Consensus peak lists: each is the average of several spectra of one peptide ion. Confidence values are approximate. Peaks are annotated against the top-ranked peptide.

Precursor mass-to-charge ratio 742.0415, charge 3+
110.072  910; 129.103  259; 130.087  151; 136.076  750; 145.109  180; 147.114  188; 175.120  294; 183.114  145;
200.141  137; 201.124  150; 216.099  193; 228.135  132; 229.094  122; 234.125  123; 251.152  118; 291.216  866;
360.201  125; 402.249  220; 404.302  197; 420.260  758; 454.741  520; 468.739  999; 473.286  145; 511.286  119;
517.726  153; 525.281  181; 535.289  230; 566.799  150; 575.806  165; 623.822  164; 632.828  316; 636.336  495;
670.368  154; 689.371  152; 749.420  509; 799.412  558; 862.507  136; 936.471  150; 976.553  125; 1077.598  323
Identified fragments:
m/z 110.072: immonium H
m/z 145.109: cleaved tag
m/z 200.141: internal-NI-CO
m/z 216.099: internal-TN
m/z 228.135: internal-NI
m/z 251.152: internal-HI
m/z 291.216: y1
m/z 360.201: b2
m/z 402.249: y2-H2O
m/z 420.260: y2
m/z 468.739: b7-H3PO4 2+
m/z 473.286: b3
m/z 517.726: b7 2+
m/z 525.281: b8-H3PO4 2+
m/z 535.289: y3
m/z 575.806: b9-H3PO4 2+
m/z 632.828: b10-H3PO4 2+
m/z 636.336: y4
m/z 670.368: b5-H3PO4
m/z 689.371: b11-H3PO4 2+
m/z 749.420: y5
m/z 799.412: b6-H3PO4
m/z 862.507: y6
m/z 936.471: b7-H3PO4
m/z 976.553: y7
m/z 1077.598: y8
Leading candidate: [+144.1021]-TNIS[+79.9663]QEHITNILTDEK[+144.1021]
Estimated probability: 0.99
Other contenders: none in contention
Mods: an iTRAQ 4-plex tag on the N-terminus, phosphorylation on S4 and an iTRAQ 4-plex tag on K16 | Molecular formula: C86[13C]6H155N24[15N]2O35P | Calculated monoisotopic mass: 2223.1028 Da | Share of listed intensity explained: 72% | Cleavages seen: 11 of 15

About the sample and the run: The sample was obtained from Plasmodium falciparum. For these spectra the fragmentation method was HCD.